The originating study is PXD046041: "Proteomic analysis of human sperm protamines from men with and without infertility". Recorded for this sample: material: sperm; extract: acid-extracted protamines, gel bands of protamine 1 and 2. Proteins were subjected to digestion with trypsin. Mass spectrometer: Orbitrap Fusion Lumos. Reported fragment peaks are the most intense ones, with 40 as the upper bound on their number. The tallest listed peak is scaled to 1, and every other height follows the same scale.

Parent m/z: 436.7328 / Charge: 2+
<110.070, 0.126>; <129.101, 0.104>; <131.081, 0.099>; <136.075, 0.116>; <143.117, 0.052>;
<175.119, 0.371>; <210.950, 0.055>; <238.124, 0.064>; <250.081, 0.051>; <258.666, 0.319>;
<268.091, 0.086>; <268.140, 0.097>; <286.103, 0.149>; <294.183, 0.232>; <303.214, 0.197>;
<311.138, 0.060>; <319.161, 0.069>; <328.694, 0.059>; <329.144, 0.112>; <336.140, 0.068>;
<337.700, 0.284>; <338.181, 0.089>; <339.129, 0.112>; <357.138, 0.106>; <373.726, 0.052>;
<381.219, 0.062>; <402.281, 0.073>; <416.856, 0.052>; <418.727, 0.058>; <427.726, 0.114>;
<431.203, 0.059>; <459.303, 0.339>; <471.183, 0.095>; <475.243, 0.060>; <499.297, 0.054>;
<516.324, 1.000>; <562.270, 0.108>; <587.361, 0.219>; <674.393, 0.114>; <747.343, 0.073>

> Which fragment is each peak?
175.119 -> y1, 303.214 -> y2, 402.281 -> y3, 459.303 -> y4, 516.324 -> y5, 258.666 -> y5^2+, 587.361 -> y6, 294.183 -> y6^2+, 674.393 -> y7, 337.700 -> y7^2+, 381.219 -> y8^2+, 286.103 -> b3, 357.138 -> b4, 471.183 -> b6, 499.297 -> y5-17, 328.694 -> y7-18^2+, 268.091 -> b3-18, 339.129 -> b4-18, 329.144 -> a4, 427.726 -> prec-18^2+

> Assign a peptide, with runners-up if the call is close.
[Gln->pyro-Glu]-QSSAGGVKR - firm

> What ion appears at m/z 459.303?
The identity of the m/z 459.303 peak is y4: the last 4 residues (GVKR), charge 1+.

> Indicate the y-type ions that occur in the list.
y1, y2, y3, y4, y5, y6, y7 and y8.